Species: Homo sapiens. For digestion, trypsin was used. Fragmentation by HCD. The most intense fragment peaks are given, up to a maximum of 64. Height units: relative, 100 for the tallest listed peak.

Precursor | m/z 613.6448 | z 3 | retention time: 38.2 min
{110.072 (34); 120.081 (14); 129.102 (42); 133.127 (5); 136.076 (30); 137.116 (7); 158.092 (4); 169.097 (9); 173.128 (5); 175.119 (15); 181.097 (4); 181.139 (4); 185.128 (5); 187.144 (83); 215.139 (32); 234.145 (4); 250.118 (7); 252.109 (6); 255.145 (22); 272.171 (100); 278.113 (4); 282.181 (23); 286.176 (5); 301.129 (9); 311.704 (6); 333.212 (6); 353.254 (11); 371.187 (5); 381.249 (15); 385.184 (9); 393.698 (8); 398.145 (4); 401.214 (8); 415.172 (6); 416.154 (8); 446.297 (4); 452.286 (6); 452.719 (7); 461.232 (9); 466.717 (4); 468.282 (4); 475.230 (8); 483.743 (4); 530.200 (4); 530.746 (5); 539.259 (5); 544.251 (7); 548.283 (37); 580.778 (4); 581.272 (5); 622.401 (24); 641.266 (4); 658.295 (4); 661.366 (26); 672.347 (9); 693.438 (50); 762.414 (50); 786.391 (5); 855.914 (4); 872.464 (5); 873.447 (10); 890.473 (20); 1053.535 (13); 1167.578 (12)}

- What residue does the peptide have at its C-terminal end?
  Arginine (R)

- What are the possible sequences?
  KKDYHNYQTLFEPR
Confidence: firm

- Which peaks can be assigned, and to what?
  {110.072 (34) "H immonium"; 120.081 (14) "F immonium"; 129.102 (42) "b_2++"; 133.127 (5) "none"; 136.076 (30) "Y immonium"; 137.116 (7) "none"; 158.092 (4) "y_1-NH3"; 169.097 (9) "none"; 173.128 (5) "none"; 175.119 (15) "y_1"; 181.097 (4) "none"; 181.139 (4) "none"; 185.128 (5) "none"; 187.144 (83) "int. TL-CO"; 215.139 (32) "int. TL"; 234.145 (4) "none"; 250.118 (7) "int. NY-CO"; 252.109 (6) "int. HN"; 255.145 (22) "y_2-NH3"; 272.171 (100) "y_2"; 278.113 (4) "int. NY"; 282.181 (23) "none"; 286.176 (5) "none"; 301.129 (9) "int. YH"; 311.704 (6) "none"; 333.212 (6) "none"; 353.254 (11) "none"; 371.187 (5) "none"; 381.249 (15) "none"; 385.184 (9) "b_6-NH3++"; 393.698 (8) "b_6++"; 398.145 (4) "none"; 401.214 (8) "y_3"; 415.172 (6) "int. YHN"; 416.154 (8) "int. DYH"; 446.297 (4) "none"; 452.286 (6) "none"; 452.719 (7) "none"; 461.232 (9) "none"; 466.717 (4) "b_7-NH3++"; 468.282 (4) "none"; 475.230 (8) "b_7++"; 483.743 (4) "none"; 530.200 (4) "int. DYHN"; 530.746 (5) "b_8-NH3++"; 539.259 (5) "b_8++"; 544.251 (7) "int. KDYH"; 548.283 (37) "y_4"; 580.778 (4) "b_9-H2O++"; 581.272 (5) "b_9-NH3++"; 622.401 (24) "none"; 641.266 (4) "none"; 658.295 (4) "none"; 661.366 (26) "y_5"; 672.347 (9) "b_5"; 693.438 (50) "none"; 762.414 (50) "y_6"; 786.391 (5) "b_6"; 855.914 (4) "y_13++"; 872.464 (5) "y_7-H2O"; 873.447 (10) "y_7-NH3"; 890.473 (20) "y_7"; 1053.535 (13) "y_8"; 1167.578 (12) "y_9"}

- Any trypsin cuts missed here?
  Missed after K1 and K2; count 2.